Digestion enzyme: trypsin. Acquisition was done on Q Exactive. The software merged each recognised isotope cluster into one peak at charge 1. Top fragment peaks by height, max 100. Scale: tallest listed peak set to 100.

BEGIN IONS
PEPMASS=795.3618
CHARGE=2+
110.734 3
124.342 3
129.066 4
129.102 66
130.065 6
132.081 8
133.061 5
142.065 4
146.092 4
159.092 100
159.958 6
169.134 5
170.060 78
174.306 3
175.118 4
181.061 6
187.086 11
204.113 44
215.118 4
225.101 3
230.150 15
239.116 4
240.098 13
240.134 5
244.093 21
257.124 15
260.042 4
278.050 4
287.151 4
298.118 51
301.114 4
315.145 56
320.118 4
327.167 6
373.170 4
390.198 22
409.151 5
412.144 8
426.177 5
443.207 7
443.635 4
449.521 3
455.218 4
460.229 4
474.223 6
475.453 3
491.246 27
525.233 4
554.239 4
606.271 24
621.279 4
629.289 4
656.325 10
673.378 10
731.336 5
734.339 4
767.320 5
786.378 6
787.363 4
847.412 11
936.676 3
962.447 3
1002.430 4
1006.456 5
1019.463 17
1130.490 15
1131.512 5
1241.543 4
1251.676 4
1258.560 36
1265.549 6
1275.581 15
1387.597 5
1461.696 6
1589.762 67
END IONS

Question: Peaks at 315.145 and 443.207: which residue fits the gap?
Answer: The separation is 128.062, consistent with glutamine (Q) at residue mass 128.059.

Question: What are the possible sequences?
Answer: WQQQGDLQDTKEN, near certain, 99%

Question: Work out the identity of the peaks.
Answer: 159.092 is imm. W, 315.145 is b2, 298.118 is b2-NH3, 1258.560 is y11-NH3, 491.246 is y4, 606.271 is y5, 390.198 is y3, 244.093 is y2-H2O, 1019.463 is y9, 1275.581 is y11, 1130.490 is y10-NH3, 230.150 is internal TK, 257.124 is internal QQ, 847.412 is y7, 443.207 is b3, 474.223 is y4-NH3, 426.177 is b3-NH3, 133.061 is y1, 287.151 is a2, 734.339 is y6, 554.239 is b4-NH3, 1002.430 is y9-NH3, 629.289 is y11-H2O++, 301.114 is internal QGD, 373.170 is y3-NH3, 962.447 is y8

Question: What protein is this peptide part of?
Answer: Secretogranin-1 (CHGB, P05060), residues 483 to 495.

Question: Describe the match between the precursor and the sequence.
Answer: The theoretical m/z is 795.3632, which gives an error of -1.7 ppm.

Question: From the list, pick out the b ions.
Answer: b2 and b3.